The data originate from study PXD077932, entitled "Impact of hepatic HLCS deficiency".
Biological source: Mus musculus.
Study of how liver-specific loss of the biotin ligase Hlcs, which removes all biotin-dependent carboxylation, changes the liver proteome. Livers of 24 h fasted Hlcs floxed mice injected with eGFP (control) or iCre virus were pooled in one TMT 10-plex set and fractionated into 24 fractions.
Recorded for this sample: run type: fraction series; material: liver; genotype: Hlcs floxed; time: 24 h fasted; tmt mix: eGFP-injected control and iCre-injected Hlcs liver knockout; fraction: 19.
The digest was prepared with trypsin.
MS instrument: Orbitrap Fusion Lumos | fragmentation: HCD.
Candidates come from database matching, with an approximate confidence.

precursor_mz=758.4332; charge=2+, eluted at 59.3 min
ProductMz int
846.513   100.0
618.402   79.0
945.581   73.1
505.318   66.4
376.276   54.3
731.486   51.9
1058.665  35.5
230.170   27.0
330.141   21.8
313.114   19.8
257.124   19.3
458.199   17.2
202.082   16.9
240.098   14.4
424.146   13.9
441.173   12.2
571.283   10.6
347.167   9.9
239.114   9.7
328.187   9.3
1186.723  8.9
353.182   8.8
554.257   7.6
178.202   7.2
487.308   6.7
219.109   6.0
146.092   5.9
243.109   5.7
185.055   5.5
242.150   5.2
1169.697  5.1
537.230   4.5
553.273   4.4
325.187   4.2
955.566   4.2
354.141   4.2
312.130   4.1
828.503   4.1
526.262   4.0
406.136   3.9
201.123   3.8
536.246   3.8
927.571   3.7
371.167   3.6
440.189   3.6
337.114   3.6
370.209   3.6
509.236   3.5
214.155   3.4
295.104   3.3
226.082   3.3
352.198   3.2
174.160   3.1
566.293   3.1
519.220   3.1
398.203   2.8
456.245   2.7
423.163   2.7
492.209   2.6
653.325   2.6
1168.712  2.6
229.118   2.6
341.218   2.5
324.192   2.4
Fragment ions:
376.28: y1 +K[+229.1629]
505.32: y2 +E
618.40: y3 +I
731.49: y4 +I
846.51: y5 +D
945.58: y6 +V
1058.67: y7 +L
1186.72: y8 +Q
202.08: b2 +SN
330.14: b3 +Q
458.20: b4 +Q
571.28: b5 +L
487.31: y2-18
828.50: y5-18
927.57: y6-18
1168.71: y8-18
1169.70: y8-17
185.06: b2-17
312.13: b3-18
313.11: b3-17
440.19: b4-18
441.17: b4-17
553.27: b5-18
554.26: b5-17
653.33: b6-17
201.12: int(DI-28)
214.16: int(QL-28)
229.12: int(DI)
242.15: int(QL)
243.11: int(NQ)
257.12: int(QQ)
328.19: int(LVD)
341.22: int(QLV)
370.21: int(QQL)
371.17: int(NQQ)
456.25: int(QLVD)
230.17: tag ion
Proposed sequence: SNQQLVDIIEK[+229.1629]
Confidence: high, 99%
Could also be: n/a
Modified residues: a TMT 6/10/11-plex tag on K11
Molecular formula: C63[13C]4H115N16[15N]O22
Calculated mass: 1514.8507 Da
Intensity explained: 83%
Cleavages seen: 9 of 10
Species: Mus musculus
Order not fixed by the main ion series: S1-N2